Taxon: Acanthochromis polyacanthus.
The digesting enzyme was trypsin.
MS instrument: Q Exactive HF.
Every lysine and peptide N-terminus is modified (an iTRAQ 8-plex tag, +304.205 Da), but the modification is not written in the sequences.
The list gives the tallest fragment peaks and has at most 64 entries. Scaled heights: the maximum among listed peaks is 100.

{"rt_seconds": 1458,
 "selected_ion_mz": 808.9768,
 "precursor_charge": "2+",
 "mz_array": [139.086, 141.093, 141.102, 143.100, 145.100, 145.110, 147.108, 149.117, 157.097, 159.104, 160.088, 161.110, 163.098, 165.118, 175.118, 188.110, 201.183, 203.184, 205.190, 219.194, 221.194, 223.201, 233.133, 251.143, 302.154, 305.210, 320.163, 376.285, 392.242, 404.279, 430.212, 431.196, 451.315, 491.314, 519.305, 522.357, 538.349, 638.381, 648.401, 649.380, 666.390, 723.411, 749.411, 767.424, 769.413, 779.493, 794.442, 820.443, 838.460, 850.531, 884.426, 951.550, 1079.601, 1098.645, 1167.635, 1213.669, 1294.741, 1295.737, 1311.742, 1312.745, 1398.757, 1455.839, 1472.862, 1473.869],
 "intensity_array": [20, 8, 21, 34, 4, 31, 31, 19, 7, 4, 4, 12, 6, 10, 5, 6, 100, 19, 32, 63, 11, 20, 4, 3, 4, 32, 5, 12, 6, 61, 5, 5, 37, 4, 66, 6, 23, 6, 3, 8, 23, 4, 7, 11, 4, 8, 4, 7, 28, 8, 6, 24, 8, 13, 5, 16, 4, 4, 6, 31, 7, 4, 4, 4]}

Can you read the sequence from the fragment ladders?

The precursor sits at m/z 808.9768 with charge 2+, so the neutral mass is 1615.939 Da.

y ladder, starting at 19.018 for water plus a proton, read from the C-terminus:
y1 451.315: +432.297 = K(+304.21)
y2 538.349: +87.034 = S
y4 779.493: +241.144 = a gap that fits L/I + Q (order open)
y5 850.531: +71.038 = A
y7 1098.645: +248.114 = a gap that fits F + T (order open)
y8 1213.669: +115.024 = D
What remains between the final y ion and the whole peptide (MH+)? 403.28 = V with the terminal +304.21

From a start of one proton (1.007), the b ions read from the N-terminal end:
b1 404.279: +403.272 = V with the terminal +304.21
b2 519.305: +115.026 = D
b4 767.424: +248.119 = a gap that fits F + T (order open)
b5 838.460: +71.036 = A
b6 951.550: +113.090 = L/I
b7 1079.601: +128.051 = Q
From the last b ion to the whole peptide (MH+, less water): 519.33 = a gap that fits K(+304.21) + S (order open)

Putting the steps together: VD(248.119 Da)ALQSK. This is not a full sequence. L stands for leucine or isoleucine, which have the same mass.

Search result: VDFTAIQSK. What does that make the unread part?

Gap 248.119 -> FT (248.116)
Calculated mass 1615.939 Da; observed 1615.939 Da.

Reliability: very high, 99%
Peak labels: whole tag = 305.210; a1 = 376.285; b1 = 404.279; y1 = 451.315; a2 = 491.314; b2 = 519.305; y2 = 538.349; a3 = 638.381; y3-18 = 648.401; y3-17 = 649.380; b4-18 = 749.411; b4 = 767.424; y4 = 779.493; b5-18 = 820.443; b5 = 838.460; y5 = 850.531; b6 = 951.550; b7 = 1079.601; y7 = 1098.645; y8 = 1213.669